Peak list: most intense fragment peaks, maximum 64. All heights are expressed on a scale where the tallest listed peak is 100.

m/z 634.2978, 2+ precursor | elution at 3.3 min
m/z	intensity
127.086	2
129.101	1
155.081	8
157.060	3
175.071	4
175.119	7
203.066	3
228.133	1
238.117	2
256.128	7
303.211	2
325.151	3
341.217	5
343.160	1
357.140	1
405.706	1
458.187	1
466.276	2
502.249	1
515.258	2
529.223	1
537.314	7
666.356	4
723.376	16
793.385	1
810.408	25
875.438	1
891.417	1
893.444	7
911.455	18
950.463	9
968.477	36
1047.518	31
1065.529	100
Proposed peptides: {"SDPGTSGEAYKR": "99%"}
Modified residues: none; Molecular formula: C52H82N16O21; Calculated monoisotopic mass: 1266.5840 Da; Cleavages seen: 10 of 11; Measured neutral mass: 1266.581 Da
What each peak is: 175.119 (y1), 303.211 (y2), 466.276 (y3), 537.314 (y4), 666.356 (y5), 723.376 (y6), 810.408 (y7), 405.706 (y7(2+)), 911.455 (y8), 968.477 (y9), 1065.529 (y10), 203.066 (b2), 357.140 (b4), 458.187 (b5), 793.385 (y7-17), 893.444 (y8-18), 950.463 (y9-18), 1047.518 (y10-18), 175.071 (a2), 127.086 (int PG-28), 155.081 (int PG), 238.117 (int PGT-18), 256.128 (int PGT), 343.160 (int PGTS), 529.223 (int PGTSGE)

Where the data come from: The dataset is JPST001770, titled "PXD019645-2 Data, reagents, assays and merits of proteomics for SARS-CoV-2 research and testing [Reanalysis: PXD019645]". Digestion protease: trypsin. What were the spectra measured on? Orbitrap Fusion Lumos.